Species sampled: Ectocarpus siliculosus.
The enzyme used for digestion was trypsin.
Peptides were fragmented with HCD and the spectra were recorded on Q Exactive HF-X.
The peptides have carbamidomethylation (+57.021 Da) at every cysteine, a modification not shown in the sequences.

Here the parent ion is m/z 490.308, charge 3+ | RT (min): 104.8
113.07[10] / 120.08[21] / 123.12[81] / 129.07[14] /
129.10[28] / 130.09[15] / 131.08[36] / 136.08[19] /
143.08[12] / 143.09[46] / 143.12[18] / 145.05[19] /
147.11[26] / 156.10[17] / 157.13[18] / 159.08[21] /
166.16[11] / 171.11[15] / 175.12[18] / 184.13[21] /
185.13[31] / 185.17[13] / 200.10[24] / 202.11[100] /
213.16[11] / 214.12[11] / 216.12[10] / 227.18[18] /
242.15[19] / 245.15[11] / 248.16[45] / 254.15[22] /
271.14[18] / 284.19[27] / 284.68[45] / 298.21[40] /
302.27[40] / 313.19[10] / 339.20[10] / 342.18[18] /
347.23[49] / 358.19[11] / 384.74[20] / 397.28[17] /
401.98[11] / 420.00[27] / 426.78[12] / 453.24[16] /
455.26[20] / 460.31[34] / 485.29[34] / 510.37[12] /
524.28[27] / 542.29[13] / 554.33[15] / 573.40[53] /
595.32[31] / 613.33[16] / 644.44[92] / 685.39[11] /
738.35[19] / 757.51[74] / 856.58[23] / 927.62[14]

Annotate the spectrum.
147.11	y(1)
248.16	y(2)
347.23	y(3)
460.31	y(4)
573.40	y(5)
644.44	y(6)
757.51	y(7)
856.58	y(8)
927.62	y(9)
159.08	b(2)
542.29	b(7)
613.33	b(8)
129.10	y(1)-H2O
130.09	y(1)-NH3
254.15	b(3)-H2O
453.24	b(6)-H2O
524.28	b(7)-H2O
595.32	b(8)-H2O
131.08	a(2)
200.10	GAA internal
214.12	AAA internal
242.15	LGA internal
271.14	GAAA internal
298.21	LAL internal
313.19	LGAA internal
397.28	VLAL internal

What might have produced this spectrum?
GTLGAAAAVLALLVTK 0.99

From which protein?
Aldehyde dehydrogenase (Esi_0308_0033, D7FWM1), residues 553 to 568.

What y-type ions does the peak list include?
y1, y2, y3, y4, y5, y6, y7, y8 and y9.

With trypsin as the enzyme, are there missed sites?
Zero.